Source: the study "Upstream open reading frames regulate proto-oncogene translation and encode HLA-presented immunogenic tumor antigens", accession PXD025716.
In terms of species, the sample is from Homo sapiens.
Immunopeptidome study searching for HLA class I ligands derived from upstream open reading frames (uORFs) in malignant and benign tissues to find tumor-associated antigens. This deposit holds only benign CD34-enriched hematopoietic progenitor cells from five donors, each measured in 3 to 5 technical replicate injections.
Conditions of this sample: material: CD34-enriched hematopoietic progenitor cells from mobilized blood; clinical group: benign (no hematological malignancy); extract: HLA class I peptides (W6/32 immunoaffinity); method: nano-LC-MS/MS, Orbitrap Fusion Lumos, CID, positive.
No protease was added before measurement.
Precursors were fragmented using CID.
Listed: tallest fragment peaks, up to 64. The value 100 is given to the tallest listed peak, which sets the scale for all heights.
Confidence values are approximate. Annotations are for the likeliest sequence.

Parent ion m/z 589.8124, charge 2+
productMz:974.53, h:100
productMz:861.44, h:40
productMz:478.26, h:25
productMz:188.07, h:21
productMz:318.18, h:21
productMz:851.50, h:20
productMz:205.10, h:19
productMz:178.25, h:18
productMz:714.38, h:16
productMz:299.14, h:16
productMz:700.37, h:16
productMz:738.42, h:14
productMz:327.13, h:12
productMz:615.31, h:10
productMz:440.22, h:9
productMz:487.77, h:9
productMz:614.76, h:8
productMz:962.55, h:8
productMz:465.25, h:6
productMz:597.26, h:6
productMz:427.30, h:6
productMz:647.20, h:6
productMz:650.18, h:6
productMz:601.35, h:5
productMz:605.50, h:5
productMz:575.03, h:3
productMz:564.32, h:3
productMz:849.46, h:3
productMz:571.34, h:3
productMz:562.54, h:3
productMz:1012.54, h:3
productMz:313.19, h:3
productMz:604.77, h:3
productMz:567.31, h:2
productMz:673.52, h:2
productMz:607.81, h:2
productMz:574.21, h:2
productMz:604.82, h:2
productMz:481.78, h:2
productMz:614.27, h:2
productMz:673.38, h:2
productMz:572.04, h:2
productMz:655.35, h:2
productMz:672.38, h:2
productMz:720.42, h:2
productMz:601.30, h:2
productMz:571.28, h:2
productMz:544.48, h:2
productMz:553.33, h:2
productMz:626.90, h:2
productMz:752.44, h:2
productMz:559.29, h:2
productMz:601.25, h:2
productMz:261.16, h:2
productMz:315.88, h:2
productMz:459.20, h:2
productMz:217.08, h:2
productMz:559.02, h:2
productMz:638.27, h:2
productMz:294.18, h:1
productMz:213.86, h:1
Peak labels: 205.10: y1 | 318.18: y2 | 465.25: y3 | 564.32: y4 | 720.42: y5 | 849.46: y6 | 962.55: y7 | 481.78: y7++ | 217.08: b2 | 459.20: b4 | 615.31: b5 | 714.38: b6 | 861.44: b7 | 974.53: b8 | 487.77: b8++ | 261.16: FL internal
Peptide: SELERVFLW (99%)
Modifications: none
Molecular formula: C56H83N13O15
Error: -2.5 ppm
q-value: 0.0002
Source protein: Protein phosphatase EYA3 (EYA3, Q99504)
Protein positions: 300-308
Order taken from the database: S1-E2
Another precursor seems to contribute: YYIFIPSKF, 2+, precursor 589.32. Ions: 294.18: y2 | 327.13: b2 | 440.22: b3 | 478.26: y4 | 700.37: b5 | 738.42: y6 | 851.50: y7 | 1012.54: b8